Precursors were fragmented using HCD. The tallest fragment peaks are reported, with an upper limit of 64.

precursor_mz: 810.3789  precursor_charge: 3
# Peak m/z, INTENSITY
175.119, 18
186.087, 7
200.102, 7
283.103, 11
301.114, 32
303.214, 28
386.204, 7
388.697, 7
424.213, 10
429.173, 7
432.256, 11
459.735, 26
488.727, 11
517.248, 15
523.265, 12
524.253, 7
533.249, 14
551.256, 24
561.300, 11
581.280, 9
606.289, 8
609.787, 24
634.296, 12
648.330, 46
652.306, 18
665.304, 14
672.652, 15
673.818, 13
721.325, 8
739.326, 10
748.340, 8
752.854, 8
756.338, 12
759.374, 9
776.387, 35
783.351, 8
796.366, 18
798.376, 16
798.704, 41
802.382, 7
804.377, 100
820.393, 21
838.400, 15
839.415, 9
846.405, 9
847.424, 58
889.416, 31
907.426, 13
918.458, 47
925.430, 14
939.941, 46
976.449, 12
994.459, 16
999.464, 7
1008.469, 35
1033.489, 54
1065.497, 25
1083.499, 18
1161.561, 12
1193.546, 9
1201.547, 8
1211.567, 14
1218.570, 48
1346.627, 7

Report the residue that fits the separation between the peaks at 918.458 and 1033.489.
They sit 115.031 apart, and that matches aspartate (D) (residue mass 115.027).

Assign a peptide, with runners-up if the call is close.
Q(deam)GNLHTSVSSAQGQDAAQSEEKR
Confidence in the match: fairly confident
Lower-ranked matches: QGN(deam)LHTSVSSAQGQDAAQSEEKR (doubtful)
Same sequence; the site is what is uncertain.

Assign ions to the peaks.
y1 at 175.119; internal QG at 186.087; internal AQ at 200.102; b3-H2O at 283.103; b3 at 301.114; y2 at 303.214; y6++ at 388.697; y7++ at 424.213; internal QGQD at 429.173; y3 at 432.256; y8++ at 459.735; y9++ at 517.248; a5 at 523.265; b5-H2O at 533.249; b5 at 551.256; y4 at 561.300; y10++ at 581.280; b12++ at 606.289; y11++ at 609.787; b6-H2O at 634.296; y5 at 648.330; b6 at 652.306; y12-NH3++ at 665.304; y12++ at 673.818; b7-H2O at 721.325; y14++ at 752.854; b15++ at 756.338; y6 at 776.387; b16-NH3++ at 783.351; y15++ at 796.366; precursor-H2O+++ at 804.377; b8-H2O at 820.393; b8 at 838.400; y7 at 847.424; y17++ at 889.416; b9-H2O at 907.426; y8 at 918.458; b9 at 925.430; y18++ at 939.941; b10-H2O at 994.459; y19-H2O++ at 999.464; y19++ at 1008.469; y9 at 1033.489; b11-H2O at 1065.497; b11 at 1083.499; b12-H2O at 1193.546; y11-NH3 at 1201.547; b12 at 1211.567; y11 at 1218.570; y12 at 1346.627